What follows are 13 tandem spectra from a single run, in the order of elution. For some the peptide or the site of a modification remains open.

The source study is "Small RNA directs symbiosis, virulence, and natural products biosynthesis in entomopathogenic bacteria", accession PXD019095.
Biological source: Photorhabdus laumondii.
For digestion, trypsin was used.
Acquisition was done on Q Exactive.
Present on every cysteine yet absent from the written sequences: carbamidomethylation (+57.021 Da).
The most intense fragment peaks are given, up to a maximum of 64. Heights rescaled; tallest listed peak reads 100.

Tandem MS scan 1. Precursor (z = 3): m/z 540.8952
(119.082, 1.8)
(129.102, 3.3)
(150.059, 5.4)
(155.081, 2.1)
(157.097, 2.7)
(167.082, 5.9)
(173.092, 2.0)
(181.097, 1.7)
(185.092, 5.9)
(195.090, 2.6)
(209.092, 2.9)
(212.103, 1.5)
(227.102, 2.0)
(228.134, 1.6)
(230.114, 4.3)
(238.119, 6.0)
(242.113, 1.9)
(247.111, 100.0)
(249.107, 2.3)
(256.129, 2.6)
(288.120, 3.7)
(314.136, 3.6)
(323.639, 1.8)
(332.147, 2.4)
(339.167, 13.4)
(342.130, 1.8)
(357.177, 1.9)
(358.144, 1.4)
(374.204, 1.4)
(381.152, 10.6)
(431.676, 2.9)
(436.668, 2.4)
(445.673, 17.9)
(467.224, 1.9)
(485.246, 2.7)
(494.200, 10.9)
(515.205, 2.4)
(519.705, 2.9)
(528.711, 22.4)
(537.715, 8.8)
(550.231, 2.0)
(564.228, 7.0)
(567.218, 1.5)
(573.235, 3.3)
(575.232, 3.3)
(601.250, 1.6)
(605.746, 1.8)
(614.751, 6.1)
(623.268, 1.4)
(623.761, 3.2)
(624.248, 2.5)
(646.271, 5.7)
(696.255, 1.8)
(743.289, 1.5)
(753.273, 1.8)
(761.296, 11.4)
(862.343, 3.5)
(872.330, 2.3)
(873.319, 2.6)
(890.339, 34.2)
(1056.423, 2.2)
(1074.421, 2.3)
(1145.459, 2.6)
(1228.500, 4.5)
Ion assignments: no ion series assigned
Sequences that fit: unknown

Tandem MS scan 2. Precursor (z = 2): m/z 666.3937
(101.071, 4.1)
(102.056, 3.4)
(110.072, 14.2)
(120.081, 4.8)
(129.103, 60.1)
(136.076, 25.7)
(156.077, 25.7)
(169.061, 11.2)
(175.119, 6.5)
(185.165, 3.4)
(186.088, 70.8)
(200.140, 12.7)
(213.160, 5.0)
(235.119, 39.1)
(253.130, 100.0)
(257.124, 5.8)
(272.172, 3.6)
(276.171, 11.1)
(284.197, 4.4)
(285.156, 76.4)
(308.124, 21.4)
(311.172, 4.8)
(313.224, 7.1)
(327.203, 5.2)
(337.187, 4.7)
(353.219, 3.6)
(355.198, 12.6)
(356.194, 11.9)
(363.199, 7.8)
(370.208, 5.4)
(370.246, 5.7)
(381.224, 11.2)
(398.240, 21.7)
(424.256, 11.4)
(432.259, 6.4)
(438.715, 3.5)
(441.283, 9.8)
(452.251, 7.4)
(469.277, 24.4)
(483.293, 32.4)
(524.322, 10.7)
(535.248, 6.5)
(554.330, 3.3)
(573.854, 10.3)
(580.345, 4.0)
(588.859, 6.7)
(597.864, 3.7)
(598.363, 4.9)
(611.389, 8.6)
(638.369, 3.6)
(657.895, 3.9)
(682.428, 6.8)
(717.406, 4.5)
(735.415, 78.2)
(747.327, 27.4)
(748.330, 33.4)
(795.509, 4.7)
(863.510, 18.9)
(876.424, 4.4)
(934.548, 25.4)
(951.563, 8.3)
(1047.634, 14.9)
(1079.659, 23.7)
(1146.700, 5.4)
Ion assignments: no ion series assigned
Sequences that fit: none found

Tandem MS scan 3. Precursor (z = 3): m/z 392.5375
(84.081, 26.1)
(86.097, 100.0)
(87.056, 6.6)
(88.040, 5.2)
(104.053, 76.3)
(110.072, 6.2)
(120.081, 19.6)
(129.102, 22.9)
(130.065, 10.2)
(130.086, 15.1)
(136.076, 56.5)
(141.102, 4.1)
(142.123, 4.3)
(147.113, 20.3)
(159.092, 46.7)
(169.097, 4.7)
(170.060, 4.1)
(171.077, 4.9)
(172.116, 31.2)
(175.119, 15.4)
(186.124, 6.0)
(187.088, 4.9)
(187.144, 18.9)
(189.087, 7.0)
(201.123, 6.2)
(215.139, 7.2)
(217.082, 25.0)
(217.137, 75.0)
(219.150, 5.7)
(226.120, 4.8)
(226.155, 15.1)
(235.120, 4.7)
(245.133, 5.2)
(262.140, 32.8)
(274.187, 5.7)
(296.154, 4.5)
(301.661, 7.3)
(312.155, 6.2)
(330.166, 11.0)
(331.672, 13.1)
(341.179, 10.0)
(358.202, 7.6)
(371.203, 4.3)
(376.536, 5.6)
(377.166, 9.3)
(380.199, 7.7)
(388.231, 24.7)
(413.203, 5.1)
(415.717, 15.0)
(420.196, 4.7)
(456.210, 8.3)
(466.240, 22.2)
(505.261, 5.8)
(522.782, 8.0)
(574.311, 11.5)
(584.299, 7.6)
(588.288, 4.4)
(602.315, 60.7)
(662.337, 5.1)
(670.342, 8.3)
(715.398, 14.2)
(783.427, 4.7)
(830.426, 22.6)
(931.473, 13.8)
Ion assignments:
ion	m/z
immonium L/I	86.097
immonium K-NH3	84.081
y1	175.119
y2-NH3	245.133
immonium D	88.040
Sequences that fit:
1) VDQLKSDQSR (low)
2) ISEETRPSEK (very low)

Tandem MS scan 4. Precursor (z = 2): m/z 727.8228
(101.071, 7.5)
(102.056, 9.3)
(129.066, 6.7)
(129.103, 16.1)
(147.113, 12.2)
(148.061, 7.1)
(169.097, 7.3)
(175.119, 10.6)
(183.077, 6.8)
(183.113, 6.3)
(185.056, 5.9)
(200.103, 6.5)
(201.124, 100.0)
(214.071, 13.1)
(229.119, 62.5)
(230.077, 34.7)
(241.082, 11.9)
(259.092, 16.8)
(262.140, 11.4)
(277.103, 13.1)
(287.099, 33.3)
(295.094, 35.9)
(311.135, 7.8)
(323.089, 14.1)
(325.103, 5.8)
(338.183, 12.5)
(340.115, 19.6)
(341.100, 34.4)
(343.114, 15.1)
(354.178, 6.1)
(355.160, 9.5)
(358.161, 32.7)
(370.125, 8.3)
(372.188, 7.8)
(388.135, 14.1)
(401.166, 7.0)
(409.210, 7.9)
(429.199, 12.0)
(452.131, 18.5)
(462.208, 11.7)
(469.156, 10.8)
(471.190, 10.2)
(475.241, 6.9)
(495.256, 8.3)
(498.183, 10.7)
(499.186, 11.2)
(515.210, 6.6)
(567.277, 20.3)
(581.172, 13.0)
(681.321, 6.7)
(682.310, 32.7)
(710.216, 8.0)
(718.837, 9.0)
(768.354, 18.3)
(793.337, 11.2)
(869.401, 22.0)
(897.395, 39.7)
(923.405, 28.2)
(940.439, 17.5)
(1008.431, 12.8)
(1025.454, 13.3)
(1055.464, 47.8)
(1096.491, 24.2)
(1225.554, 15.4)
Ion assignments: no ion series assigned
Sequences that fit: unknown
A peptide near this m/z would explain some peaks: DLEAQSQDGTFDK (2+), giving y1 147.113, b2 229.119, y2 262.140, b3 358.161, y3 409.210, b4 429.199, y5 567.277, y6 682.310, y8 897.395, y9 1025.454, y10 1096.491

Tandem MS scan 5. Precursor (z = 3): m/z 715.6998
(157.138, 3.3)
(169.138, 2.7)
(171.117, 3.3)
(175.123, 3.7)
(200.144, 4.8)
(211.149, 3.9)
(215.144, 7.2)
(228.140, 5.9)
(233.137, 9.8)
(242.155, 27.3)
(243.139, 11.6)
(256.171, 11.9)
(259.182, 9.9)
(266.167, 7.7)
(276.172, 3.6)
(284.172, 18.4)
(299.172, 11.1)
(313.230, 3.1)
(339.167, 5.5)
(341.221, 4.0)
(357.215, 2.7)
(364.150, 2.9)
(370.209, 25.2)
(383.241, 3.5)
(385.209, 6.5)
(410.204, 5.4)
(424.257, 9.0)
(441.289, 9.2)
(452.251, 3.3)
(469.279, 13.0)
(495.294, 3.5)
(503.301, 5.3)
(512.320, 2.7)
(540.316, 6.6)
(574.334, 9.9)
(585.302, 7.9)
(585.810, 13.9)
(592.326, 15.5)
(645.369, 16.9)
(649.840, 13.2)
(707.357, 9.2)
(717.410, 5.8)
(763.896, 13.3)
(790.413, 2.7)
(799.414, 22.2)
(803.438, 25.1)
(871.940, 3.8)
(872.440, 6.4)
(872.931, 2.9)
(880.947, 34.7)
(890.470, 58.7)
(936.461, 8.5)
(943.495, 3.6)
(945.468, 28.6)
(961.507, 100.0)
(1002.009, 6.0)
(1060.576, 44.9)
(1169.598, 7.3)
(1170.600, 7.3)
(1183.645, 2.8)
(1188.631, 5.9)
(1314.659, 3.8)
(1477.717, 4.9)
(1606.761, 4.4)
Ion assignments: no ion series assigned
Sequences that fit: no peptide assigned
A peptide near this m/z would explain some peaks: AGLQVASSAAANLTR (2+), giving b4 370.209, b5 469.279, y4 503.301, b6 540.316, y5 574.334, y6 645.369, y8 803.438, y9 890.470, y10 961.507, y11 1060.576, y12 1188.631

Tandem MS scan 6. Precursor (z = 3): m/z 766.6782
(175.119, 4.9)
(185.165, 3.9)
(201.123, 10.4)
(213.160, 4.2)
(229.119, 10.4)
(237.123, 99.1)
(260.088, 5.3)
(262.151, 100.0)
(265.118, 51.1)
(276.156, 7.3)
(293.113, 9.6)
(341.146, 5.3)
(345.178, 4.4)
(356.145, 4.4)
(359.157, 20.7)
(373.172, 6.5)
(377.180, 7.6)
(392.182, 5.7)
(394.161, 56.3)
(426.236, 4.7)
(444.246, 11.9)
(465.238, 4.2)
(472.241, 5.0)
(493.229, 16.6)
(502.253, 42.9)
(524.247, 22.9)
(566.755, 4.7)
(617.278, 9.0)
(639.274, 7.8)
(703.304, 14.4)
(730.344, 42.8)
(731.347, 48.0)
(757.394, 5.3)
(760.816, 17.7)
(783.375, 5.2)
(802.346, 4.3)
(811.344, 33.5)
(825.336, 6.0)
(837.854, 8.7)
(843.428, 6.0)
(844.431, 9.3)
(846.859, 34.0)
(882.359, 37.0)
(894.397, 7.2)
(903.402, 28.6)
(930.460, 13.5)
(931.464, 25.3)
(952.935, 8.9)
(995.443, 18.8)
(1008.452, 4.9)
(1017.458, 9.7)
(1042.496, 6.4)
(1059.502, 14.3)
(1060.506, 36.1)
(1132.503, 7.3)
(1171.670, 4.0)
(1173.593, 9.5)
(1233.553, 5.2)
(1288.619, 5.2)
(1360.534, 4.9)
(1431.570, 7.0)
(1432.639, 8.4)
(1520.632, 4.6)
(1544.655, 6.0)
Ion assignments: no ion series assigned
Sequences that fit: unidentified
A peptide near this m/z would explain some peaks: VGSDIESLPMPEEK (2+), giving y2 276.156, b4 359.157, b5 472.241, y4 502.253, y6 730.344, y7 843.428, y8 930.460, y9 1059.502

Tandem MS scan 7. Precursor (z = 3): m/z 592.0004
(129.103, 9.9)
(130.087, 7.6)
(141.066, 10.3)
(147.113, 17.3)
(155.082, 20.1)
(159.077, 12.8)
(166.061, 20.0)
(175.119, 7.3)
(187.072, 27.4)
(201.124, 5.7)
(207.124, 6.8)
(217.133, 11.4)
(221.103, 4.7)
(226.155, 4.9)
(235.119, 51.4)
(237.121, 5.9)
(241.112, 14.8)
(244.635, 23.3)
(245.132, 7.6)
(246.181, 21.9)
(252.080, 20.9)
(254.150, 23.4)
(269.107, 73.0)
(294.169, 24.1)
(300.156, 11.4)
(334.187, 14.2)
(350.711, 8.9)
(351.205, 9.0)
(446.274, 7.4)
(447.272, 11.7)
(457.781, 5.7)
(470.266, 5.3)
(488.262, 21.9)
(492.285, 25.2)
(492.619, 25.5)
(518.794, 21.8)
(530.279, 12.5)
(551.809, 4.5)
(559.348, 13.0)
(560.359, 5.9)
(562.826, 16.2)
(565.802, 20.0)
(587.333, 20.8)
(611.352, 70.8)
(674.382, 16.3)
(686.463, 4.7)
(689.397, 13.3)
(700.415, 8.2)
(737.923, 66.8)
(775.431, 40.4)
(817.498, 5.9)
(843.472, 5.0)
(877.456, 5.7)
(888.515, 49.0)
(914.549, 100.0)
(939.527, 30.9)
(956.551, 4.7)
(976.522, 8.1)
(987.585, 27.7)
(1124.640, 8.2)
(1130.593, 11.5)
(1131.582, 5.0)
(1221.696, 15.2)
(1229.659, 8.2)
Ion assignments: no ion series assigned
Sequences that fit: no confident match

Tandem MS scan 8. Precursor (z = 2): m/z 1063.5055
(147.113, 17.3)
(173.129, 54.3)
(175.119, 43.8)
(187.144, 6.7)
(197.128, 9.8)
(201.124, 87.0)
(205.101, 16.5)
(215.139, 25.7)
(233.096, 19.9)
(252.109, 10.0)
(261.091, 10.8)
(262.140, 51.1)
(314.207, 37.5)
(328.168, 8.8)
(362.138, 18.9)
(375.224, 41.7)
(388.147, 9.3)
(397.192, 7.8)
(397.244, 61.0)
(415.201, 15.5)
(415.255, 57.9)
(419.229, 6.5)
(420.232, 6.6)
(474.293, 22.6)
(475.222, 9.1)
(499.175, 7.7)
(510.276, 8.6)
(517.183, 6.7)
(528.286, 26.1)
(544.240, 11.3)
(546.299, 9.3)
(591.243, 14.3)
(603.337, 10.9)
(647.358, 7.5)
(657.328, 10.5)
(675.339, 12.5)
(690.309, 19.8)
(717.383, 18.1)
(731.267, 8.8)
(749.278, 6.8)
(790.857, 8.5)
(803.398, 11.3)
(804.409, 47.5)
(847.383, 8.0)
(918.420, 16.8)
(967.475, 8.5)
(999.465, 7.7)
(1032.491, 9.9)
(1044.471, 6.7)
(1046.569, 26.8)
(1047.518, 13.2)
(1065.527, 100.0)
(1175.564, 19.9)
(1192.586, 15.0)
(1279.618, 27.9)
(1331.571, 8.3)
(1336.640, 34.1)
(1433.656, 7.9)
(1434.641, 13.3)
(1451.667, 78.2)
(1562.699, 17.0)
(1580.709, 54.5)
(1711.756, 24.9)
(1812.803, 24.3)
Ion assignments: no ion series assigned
Sequences that fit: none found

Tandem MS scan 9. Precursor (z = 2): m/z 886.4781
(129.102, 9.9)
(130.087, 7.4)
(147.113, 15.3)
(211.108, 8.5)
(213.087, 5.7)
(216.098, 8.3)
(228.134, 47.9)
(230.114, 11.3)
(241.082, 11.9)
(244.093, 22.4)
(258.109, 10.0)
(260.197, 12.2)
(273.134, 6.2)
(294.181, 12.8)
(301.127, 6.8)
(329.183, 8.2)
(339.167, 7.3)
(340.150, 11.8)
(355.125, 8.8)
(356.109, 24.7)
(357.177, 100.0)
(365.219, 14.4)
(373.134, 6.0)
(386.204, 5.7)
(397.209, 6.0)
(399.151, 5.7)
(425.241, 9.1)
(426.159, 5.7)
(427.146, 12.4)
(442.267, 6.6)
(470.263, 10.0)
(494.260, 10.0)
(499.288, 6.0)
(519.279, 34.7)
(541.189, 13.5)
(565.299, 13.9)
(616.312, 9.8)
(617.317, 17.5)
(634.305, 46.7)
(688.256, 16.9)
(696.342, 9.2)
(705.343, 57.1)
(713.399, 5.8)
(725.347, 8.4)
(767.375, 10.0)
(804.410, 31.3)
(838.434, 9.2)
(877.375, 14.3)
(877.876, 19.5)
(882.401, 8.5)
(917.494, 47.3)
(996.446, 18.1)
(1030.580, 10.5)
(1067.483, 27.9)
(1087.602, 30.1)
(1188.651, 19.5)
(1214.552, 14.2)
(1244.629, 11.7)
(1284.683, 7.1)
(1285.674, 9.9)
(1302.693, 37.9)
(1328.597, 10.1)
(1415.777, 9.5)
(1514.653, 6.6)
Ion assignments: no ion series assigned
Sequences that fit: not identified

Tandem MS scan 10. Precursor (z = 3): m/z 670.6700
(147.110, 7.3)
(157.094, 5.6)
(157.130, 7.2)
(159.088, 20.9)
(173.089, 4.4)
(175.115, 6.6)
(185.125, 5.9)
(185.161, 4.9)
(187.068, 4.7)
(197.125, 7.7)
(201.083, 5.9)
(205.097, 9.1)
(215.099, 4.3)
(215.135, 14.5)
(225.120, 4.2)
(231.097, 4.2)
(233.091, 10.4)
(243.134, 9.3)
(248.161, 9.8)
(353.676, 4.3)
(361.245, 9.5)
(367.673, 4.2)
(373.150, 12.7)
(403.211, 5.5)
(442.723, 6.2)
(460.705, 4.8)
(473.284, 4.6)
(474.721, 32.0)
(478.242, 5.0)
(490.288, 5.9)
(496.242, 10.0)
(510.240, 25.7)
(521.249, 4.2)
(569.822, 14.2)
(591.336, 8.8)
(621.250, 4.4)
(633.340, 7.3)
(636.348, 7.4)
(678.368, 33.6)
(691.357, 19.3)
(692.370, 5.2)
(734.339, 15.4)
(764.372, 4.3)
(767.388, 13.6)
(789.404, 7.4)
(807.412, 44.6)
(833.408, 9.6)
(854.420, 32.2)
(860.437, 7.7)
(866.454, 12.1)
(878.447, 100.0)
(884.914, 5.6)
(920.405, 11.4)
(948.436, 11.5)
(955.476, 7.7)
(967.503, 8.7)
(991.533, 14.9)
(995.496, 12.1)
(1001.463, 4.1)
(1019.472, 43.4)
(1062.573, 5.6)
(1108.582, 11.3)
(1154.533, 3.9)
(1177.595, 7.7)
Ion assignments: no ion series assigned
Sequences that fit: none found

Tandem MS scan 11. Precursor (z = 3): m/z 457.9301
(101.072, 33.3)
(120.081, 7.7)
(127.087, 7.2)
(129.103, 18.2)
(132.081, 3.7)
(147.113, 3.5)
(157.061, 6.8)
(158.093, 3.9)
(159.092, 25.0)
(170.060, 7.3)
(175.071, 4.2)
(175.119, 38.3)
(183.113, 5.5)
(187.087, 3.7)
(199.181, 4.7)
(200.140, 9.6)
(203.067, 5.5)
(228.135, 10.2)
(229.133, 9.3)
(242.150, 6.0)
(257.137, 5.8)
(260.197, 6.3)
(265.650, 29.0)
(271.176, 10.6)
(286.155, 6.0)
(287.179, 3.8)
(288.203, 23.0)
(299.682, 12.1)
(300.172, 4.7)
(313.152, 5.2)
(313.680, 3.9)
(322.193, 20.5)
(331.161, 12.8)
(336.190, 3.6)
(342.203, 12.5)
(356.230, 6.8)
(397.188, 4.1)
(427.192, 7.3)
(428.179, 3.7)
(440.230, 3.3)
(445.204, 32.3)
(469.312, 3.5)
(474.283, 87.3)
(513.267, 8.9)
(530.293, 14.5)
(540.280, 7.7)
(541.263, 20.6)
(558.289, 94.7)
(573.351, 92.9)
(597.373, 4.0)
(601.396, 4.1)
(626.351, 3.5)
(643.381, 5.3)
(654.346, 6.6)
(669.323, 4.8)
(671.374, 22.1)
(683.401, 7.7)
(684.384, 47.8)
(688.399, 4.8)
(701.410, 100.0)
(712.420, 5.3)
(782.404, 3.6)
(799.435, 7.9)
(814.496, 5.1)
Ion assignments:
ion	m/z
y5	701.410
b5	558.289
y4	573.351
y3	474.283
y5-NH3	684.384
y1	175.119
immonium Q	101.072
b4	445.204
immonium W	159.092
y2	288.203
b6	671.374
b5-NH3	541.263
a5	530.293
b3	331.161
y2-NH3	271.176
int. NI	228.135
int. NI-CO	200.140
y3-NH3++	229.133
b7	799.435
b5-H2O	540.280
b4-H2O	427.192
int. KNI	356.230
b6-NH3	654.346
int. LQ	242.150
int. VW	286.155
b2	203.067
a6	643.381
b3-H2O	313.152
y6	814.496
int. WL	300.172
a2	175.071
y1-NH3	158.093
y4++	287.179
b4-NH3	428.179
b7-NH3	782.404
b6++	336.190
int. KNIL	469.312
Sequences that fit:
1) SDKNILQVWLR (fairly high)
Modifications: none
Theoretical neutral mass: 1370.7670 Da
Explained intensity: 79%
Bonds covered: 9 of 10

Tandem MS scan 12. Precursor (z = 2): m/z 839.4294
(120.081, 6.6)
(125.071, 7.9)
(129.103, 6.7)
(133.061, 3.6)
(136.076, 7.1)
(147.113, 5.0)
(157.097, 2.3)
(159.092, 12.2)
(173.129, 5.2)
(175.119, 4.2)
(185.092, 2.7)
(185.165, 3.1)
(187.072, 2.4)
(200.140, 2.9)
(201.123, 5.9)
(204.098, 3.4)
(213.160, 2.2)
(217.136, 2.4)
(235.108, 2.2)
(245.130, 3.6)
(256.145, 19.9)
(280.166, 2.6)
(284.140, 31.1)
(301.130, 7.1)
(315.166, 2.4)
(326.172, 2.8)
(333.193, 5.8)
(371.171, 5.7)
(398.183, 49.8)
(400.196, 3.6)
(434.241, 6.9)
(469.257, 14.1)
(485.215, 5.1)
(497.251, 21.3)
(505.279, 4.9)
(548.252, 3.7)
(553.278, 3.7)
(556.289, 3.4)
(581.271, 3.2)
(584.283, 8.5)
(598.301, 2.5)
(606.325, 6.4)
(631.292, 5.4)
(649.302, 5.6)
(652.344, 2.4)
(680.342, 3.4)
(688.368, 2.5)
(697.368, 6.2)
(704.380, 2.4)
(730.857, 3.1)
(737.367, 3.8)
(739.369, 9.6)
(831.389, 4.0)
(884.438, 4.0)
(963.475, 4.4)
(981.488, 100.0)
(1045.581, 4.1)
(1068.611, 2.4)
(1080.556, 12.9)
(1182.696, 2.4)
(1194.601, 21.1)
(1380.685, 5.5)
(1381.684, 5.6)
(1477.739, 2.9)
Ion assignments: no ion series assigned
Sequences that fit: no peptide assigned

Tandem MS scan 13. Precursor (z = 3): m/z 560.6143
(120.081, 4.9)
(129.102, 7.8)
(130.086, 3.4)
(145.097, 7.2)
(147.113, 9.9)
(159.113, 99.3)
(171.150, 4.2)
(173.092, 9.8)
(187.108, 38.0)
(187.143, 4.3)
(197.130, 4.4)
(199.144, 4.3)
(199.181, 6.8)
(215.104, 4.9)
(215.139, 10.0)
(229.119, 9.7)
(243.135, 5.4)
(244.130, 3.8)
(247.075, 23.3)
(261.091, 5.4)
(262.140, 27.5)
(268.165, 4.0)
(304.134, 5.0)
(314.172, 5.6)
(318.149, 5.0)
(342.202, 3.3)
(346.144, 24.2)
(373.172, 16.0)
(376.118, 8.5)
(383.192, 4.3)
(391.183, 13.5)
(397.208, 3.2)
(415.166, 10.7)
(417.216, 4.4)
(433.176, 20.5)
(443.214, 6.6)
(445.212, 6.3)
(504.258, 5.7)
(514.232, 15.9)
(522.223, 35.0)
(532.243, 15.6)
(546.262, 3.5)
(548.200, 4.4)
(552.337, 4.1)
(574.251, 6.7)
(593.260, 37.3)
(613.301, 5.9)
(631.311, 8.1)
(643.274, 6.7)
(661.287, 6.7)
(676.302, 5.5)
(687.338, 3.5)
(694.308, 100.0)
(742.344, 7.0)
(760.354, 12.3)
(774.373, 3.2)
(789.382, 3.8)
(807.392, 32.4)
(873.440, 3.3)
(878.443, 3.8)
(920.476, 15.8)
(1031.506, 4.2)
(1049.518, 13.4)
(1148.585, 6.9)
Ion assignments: no ion series assigned
Sequences that fit: no peptide assigned